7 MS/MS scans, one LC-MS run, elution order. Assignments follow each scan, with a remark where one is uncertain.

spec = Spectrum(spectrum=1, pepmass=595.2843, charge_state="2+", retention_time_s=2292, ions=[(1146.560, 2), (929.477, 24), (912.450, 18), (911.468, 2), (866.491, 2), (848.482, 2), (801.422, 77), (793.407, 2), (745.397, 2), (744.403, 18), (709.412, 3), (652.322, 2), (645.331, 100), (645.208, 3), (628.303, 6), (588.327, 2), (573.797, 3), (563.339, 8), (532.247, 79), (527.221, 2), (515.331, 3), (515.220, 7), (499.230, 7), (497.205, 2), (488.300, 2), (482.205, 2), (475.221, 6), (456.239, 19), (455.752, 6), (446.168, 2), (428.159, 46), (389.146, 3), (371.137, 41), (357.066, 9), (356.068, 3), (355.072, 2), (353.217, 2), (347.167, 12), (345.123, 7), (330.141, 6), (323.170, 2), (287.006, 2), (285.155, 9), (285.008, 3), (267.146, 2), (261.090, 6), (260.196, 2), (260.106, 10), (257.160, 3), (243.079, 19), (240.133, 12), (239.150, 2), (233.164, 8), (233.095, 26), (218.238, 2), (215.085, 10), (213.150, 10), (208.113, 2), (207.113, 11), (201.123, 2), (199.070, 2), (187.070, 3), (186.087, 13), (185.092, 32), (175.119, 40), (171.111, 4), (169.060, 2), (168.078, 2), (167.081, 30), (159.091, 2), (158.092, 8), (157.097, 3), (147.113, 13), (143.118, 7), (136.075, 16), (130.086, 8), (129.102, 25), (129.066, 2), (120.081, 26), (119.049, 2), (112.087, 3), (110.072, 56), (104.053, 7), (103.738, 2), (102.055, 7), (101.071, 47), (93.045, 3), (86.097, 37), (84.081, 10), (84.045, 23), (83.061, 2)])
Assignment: EMQGVLGEGNR 75%; or other 25%
Marked peaks: y6 = 645.331, y5 = 532.247, y8 = 801.422, imm Q = 101.071, b4-H2O = 428.159, b3-H2O = 371.137, y1 = 175.119, imm L/I = 86.097, a2 = 233.095, int(GV-CO) = 129.102, y9 = 929.477, imm E-H2O = 84.045, y9-H2O++ = 456.239, b2-H2O = 243.079, y7 = 744.403, y9-NH3 = 912.450, int(QG) = 186.087, int(MQ) = 260.106, int(QGV) = 285.155, y1-NH3 = 158.092, a1 = 102.055, imm M = 104.053, y5-NH3 = 515.220, int(LG-CO) = 143.118, y6-NH3 = 628.303, y4 = 475.221, b2 = 261.090, int(LG) = 171.111, int(GV) = 157.097, imm R-NH3 = 112.087, int(GE) = 187.070, b3 = 389.146, y9-H2O = 911.468, y6++ = 323.170, int(GE-H2O) = 169.060, b5-H2O = 527.221, b4 = 446.168

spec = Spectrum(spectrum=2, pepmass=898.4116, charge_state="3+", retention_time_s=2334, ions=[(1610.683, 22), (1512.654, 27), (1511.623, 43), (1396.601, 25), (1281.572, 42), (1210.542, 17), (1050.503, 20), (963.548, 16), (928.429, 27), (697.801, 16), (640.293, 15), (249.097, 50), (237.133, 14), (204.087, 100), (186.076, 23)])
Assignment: QHENSHLVHVDDAC[Carbamidomethyl]ENEFLKDR selected as M+1 85%; or other 15%
Stretches of unproven order: Q1-H9, E15-R22
Marked peaks: b2-NH3 = 249.097, y12 = 1511.623, y10 = 1281.572, b8-NH3 = 928.429, y11 = 1396.601, y13 = 1610.683, y8 = 1050.503, y9 = 1210.542, b12-NH3++ = 697.801, b11-NH3++ = 640.293, int(VH) = 237.133

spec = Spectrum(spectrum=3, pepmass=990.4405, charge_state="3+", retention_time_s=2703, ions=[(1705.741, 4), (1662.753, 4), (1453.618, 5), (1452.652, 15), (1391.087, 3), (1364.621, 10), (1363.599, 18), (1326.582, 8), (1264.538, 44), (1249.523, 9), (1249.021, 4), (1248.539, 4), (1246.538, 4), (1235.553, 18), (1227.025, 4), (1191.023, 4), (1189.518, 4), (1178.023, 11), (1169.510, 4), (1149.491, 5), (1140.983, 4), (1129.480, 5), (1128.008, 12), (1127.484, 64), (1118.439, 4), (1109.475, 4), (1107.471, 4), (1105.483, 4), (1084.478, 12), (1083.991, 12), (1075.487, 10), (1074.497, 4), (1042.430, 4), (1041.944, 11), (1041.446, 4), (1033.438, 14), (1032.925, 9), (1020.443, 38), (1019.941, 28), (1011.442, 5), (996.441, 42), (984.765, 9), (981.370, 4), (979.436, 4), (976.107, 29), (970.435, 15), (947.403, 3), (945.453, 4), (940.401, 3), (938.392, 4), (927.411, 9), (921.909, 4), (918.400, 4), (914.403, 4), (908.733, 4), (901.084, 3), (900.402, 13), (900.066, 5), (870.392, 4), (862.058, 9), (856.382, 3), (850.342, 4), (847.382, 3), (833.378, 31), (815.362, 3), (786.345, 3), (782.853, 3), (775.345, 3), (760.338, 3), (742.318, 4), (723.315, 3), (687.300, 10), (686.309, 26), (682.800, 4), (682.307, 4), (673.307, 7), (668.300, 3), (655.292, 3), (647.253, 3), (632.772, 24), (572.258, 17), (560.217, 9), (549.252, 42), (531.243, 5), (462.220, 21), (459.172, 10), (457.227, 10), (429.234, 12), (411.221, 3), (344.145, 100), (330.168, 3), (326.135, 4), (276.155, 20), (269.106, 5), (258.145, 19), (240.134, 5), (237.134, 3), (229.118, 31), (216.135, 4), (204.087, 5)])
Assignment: LDDLDTSKGEC[Carbamidomethyl]SGGK[Carbamyl]VHMYFHSGEEK 85%; or other 15%
Error: +1.0 ppm | Stretches of unproven order: L1-D2, C11-K15, G23-E24, E25-K26
Marked peaks: b3 = 344.145, y9 = 1127.484, y10 = 1264.538, y8 = 996.441, y5 = 549.252, y7 = 833.378, b2 = 229.118, y6 = 686.309, y10++ = 632.772, y4 = 462.220, y2 = 276.155, y2-H2O = 258.145, y11 = 1363.599, b5 = 572.258, a4 = 429.234, b4 = 457.227, int(DDLD) = 459.172, precursor-NH3+++ = 984.765, y18-NH3++ = 1032.925, b6 = 673.307, y5-H2O = 531.243, int(HM) = 269.106, y9-H2O = 1109.475, int(SK) = 216.135, b10 = 1074.497, y22-NH3++ = 1248.539, b3-H2O = 326.135, y18++ = 1041.446, b9 = 945.453, y24+++ = 914.403, y21-NH3++ = 1191.023, b7-H2O = 742.318, b16 = 1705.741, y11++ = 682.307, y19++ = 1105.483, y10-H2O = 1246.538, b17++ = 921.909, y7-H2O = 815.362, b6-H2O = 655.292, int(VH) = 237.134, b7 = 760.338, y6-H2O = 668.300, int(LDT) = 330.168

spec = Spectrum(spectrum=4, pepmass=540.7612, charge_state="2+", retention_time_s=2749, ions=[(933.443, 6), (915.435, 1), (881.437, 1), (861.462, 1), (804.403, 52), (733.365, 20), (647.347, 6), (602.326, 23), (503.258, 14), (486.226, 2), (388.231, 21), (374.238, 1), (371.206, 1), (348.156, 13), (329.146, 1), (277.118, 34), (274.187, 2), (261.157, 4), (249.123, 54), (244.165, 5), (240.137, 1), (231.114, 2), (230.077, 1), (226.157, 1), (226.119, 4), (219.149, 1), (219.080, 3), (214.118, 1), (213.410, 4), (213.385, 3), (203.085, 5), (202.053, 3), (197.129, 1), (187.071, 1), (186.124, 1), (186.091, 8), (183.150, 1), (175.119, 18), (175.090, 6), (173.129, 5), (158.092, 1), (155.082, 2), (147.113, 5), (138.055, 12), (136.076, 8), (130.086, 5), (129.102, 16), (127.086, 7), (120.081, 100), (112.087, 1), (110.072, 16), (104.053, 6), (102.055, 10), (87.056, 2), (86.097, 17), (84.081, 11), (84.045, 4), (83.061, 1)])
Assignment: FEAMVDNVR 75%; or other 25%
Marked peaks: imm F = 120.081, a2 = 249.123, y7 = 804.403, b2 = 277.118, y5 = 602.326, y3 = 388.231, y6 = 733.365, y1 = 175.119, y4 = 503.258, b3 = 348.156, imm E = 102.055, y8 = 933.443, int(AM-CO) = 175.090, imm M = 104.053, int(AM) = 203.085, imm E-H2O = 84.045, imm N = 87.056, y2 = 274.187, int(MV) = 231.114, y4-NH3 = 486.226, int(VDN) = 329.146, y3-NH3 = 371.206, y1-NH3 = 158.092, int(NV) = 214.118, y8-H2O = 915.435, imm R-NH3 = 112.087, int(DN) = 230.077, int(NV-CO) = 186.124

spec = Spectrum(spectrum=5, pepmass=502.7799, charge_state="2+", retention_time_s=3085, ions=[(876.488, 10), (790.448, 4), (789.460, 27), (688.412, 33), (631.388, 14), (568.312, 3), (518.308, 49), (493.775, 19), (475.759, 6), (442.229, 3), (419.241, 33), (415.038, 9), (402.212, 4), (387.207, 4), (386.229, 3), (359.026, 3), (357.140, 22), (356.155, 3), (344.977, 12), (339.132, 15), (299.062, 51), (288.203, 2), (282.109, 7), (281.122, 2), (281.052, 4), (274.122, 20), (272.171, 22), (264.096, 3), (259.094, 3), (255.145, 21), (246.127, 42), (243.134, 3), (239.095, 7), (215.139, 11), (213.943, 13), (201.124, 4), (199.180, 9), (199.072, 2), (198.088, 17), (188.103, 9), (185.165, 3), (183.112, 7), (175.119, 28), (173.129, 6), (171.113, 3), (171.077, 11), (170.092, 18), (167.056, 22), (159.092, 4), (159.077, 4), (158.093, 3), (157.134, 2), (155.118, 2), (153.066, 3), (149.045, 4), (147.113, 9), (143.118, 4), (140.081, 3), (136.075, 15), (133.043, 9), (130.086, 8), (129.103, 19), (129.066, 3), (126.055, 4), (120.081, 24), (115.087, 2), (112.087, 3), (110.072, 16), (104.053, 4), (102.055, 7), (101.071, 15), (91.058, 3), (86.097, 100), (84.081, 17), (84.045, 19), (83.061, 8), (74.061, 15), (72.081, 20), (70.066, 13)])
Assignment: QSTGLVFPR 99%
Error: +0.2 ppm | Termini: one end was not made by the enzyme | Stretches of unproven order: none
Marked peaks: imm L/I = 86.097, y4 = 518.308, y3 = 419.241, y6 = 688.412, y1 = 175.119, y7 = 789.460, imm F = 120.081, y2 = 272.171, b4-NH3 = 357.140, y2-NH3 = 255.145, imm V = 72.081, imm Q-NH3 = 84.045, precursor-H2O++ = 493.775, b2-H2O = 198.088, a1 = 101.071, imm T = 74.061, y5 = 631.388, imm P = 70.066, y8 = 876.488, a2 = 188.103, int(GL-CO) = 143.118, y3-NH3 = 402.212, int(TG) = 159.077, b4-H2O = 356.155, y7-H2O++ = 386.229, imm R-NH3 = 112.087, int(GL) = 171.113, b6-H2O = 568.312, y1-NH3 = 158.093, b2-NH3 = 199.072

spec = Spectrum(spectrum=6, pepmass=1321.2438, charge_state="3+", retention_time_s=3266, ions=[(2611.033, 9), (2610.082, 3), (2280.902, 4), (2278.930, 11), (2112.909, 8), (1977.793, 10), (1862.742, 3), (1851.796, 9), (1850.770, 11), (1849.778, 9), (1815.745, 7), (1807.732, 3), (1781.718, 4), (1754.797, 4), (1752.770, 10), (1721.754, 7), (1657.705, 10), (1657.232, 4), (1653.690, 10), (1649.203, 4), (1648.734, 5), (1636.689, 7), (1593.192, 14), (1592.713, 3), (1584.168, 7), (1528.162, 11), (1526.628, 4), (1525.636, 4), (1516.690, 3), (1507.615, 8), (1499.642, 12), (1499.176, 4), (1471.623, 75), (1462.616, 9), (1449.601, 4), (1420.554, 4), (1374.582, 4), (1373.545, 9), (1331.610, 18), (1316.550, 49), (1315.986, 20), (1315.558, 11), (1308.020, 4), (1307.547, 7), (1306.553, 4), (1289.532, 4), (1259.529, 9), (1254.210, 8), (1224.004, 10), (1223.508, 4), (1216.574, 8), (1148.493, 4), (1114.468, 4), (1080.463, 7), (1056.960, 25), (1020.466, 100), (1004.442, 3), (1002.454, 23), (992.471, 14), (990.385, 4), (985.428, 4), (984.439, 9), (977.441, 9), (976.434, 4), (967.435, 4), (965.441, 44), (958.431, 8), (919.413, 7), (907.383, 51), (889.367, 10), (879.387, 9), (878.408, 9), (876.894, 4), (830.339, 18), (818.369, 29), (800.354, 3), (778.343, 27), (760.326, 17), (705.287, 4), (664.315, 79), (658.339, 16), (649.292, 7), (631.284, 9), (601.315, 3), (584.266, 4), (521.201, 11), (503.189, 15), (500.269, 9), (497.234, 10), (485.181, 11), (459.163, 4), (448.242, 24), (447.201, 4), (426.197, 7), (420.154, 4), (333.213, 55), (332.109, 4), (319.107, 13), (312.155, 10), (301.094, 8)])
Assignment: unknown

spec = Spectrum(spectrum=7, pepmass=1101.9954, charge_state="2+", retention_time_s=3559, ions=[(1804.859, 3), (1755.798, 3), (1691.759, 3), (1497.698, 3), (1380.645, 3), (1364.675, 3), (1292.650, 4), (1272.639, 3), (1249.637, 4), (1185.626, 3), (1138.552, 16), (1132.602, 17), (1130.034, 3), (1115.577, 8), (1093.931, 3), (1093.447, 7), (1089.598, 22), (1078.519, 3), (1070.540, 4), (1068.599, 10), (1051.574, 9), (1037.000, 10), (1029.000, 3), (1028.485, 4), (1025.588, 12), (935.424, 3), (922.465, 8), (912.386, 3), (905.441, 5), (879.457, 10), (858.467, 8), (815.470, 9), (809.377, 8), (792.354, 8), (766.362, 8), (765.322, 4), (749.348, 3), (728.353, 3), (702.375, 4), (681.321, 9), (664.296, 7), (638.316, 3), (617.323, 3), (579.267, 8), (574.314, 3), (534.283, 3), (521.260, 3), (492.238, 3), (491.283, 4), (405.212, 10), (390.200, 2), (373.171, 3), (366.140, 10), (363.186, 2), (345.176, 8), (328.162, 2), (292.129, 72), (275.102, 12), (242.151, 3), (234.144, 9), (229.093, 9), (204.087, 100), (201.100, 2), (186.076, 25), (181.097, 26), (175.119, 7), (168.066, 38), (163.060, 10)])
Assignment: unknown

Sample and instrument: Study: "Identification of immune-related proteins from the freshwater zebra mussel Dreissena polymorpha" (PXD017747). Sampled organism(s): Dreissena polymorpha. The peptides come from proteins digested with trypsin. The experiment used Q Exactive HF as its mass spectrometer.